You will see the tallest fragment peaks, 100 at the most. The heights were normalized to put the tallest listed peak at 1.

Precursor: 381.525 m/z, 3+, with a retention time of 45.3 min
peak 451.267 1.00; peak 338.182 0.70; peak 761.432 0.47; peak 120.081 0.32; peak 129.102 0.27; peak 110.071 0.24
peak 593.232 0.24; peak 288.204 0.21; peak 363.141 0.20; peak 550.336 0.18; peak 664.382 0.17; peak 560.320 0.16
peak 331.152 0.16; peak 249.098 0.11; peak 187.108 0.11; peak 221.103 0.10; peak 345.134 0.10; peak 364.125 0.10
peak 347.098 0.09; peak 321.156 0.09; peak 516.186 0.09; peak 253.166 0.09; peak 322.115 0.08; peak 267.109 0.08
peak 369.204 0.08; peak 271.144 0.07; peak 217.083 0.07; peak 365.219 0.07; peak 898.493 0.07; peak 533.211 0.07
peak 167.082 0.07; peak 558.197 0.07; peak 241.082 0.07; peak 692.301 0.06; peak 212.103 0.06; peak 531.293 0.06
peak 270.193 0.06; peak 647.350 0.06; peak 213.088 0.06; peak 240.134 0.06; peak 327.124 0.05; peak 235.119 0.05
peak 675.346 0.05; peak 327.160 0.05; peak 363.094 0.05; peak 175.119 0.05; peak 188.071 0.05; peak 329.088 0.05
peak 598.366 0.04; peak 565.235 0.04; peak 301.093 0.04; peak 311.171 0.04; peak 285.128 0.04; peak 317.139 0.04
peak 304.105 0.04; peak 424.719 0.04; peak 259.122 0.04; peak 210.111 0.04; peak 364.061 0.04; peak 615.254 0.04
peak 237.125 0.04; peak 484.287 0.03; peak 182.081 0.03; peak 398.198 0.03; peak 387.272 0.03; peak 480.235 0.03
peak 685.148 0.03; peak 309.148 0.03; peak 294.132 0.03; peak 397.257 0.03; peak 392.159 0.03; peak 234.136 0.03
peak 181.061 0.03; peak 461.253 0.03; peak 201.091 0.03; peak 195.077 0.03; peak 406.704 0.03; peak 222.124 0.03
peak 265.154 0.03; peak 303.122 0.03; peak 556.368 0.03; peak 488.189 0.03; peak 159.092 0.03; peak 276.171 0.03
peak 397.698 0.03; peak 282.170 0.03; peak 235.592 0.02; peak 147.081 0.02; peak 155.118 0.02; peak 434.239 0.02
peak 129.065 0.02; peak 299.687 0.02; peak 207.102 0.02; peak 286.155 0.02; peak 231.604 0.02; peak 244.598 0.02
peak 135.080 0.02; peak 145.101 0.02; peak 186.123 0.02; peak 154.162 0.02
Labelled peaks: immonium H = 110.071; y1 = 182.081; int PN = 212.103; a2 = 217.083; int HP = 235.119; int EH-H2O = 249.098; int EH = 267.109; int IR = 270.193; int PNV = 311.171; y2-NH3 = 321.156; y2 = 338.182; b3-H2O = 364.125; y3-NH3 = 434.239; y3 = 451.267; y4 = 550.336; a5 = 565.235; b5 = 593.232; y5-NH3 = 647.350; y5 = 664.382; b6 = 692.301; y6 = 761.432; y7 = 898.493
Plausible peptides:
- DEHPNVIRY	99%
Theoretical neutral mass: 1141.5516 Da
Bonds covered: 7 of 8
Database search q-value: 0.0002
Source protein: Serine/threonine-protein kinase/endoribonuclease IRE1 (ERN1, O75460)
Residues: 620-628
Species: Homo sapiens
Precursor neutral mass: 1141.553 Da
Residues whose order the peaks leave open: D1-E2

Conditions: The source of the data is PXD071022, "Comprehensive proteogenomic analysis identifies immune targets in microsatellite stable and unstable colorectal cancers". The sample was taken from Homo sapiens. Conditions of this sample: material: primary tumor tissue (large intestine); clinical group: colorectal adenocarcinoma; extract: HLA class I peptides (W6/32 immunoprecipitation). Protease digestion: not performed. Spectra from Orbitrap Ascend.